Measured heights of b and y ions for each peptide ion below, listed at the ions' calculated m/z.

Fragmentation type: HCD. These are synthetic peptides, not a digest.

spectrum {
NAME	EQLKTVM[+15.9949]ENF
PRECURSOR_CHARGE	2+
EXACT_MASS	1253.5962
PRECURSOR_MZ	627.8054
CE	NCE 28
mz: 166.0863, i: 88.5, annotation: y1; mz: 258.1085, i: 100.0, annotation: b2; mz: 280.1292, i: 75.6, annotation: y2; mz: 371.1925, i: 29.5, annotation: b3;
mz: 409.1718, i: 14.1, annotation: y3; mz: 488.2444, i: 12.8, annotation: b8++; mz: 499.2875, i: 11.5, annotation: b4; mz: 545.2659, i: 16.7, annotation: b9++;
mz: 556.2072, i: 28.2, annotation: y4; mz: 600.3351, i: 12.8, annotation: b5; mz: 699.4036, i: 28.2, annotation: b6; mz: 756.3232, i: 10.3, annotation: y6;
mz: 846.4390, i: 26.9, annotation: b7; mz: 884.4182, i: 56.4, annotation: y7; mz: 975.4816, i: 37.2, annotation: b8; mz: 997.5023, i: 71.8, annotation: y8;
mz: 1089.5245, i: 23.1, annotation: b9
}

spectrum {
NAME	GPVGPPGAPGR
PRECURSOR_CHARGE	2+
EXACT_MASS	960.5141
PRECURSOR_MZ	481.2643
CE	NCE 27
mz: 155.0815, i: 47.0, annotation: b2; mz: 254.1499, i: 19.0, annotation: b3; mz: 277.6559, i: 5.0, annotation: y6++; mz: 311.1714, i: 22.0, annotation: b4;
mz: 326.1823, i: 79.0, annotation: y7++; mz: 329.1932, i: 7.0, annotation: y3; mz: 354.6930, i: 9.0, annotation: y8++; mz: 400.2303, i: 2.0, annotation: y4;
mz: 404.2272, i: 2.0, annotation: y9++; mz: 408.2242, i: 7.0, annotation: b5; mz: 452.7536, i: 10.0, annotation: y10++; mz: 457.2518, i: 6.0, annotation: y5;
mz: 505.2769, i: 2.0, annotation: b6; mz: 554.3045, i: 36.0, annotation: y6; mz: 562.2984, i: 1.0, annotation: b7; mz: 633.3355, i: 4.0, annotation: b8;
mz: 651.3573, i: 62.0, annotation: y7; mz: 708.3787, i: 100.0, annotation: y8; mz: 807.4471, i: 23.0, annotation: y9
}

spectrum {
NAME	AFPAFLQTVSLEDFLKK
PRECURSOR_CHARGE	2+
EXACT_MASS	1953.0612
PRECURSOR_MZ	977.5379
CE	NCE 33
mz: 147.1128, i: 10.0, annotation: y1; mz: 219.1128, i: 18.0, annotation: b2; mz: 275.2078, i: 22.0, annotation: y2; mz: 316.1656, i: 100.0, annotation: b3;
mz: 387.2027, i: 30.0, annotation: b4; mz: 388.2918, i: 8.0, annotation: y3; mz: 490.2766, i: 3.0, annotation: y8++; mz: 534.2711, i: 22.0, annotation: b5;
mz: 535.3602, i: 17.0, annotation: y4; mz: 590.3346, i: 2.0, annotation: y10++; mz: 647.3552, i: 14.0, annotation: b6; mz: 650.3872, i: 15.0, annotation: y5;
mz: 654.3639, i: 3.0, annotation: y11++; mz: 710.9059, i: 4.0, annotation: y12++; mz: 775.4138, i: 4.0, annotation: b7; mz: 779.4298, i: 12.0, annotation: y6;
mz: 784.4401, i: 9.0, annotation: y13++; mz: 819.9587, i: 3.0, annotation: y14++; mz: 868.4851, i: 88.0, annotation: y15++; mz: 876.4614, i: 3.0, annotation: b8;
mz: 892.5139, i: 11.0, annotation: y7; mz: 942.0193, i: 5.0, annotation: y16++; mz: 975.5298, i: 2.0, annotation: b9; mz: 979.5459, i: 51.0, annotation: y8;
mz: 1078.6143, i: 27.0, annotation: y9; mz: 1179.6620, i: 51.0, annotation: y10; mz: 1307.7206, i: 40.0, annotation: y11; mz: 1420.8046, i: 36.0, annotation: y12;
mz: 1567.8730, i: 16.0, annotation: y13; mz: 1638.9102, i: 7.0, annotation: y14; mz: 1735.9629, i: 9.0, annotation: y15
}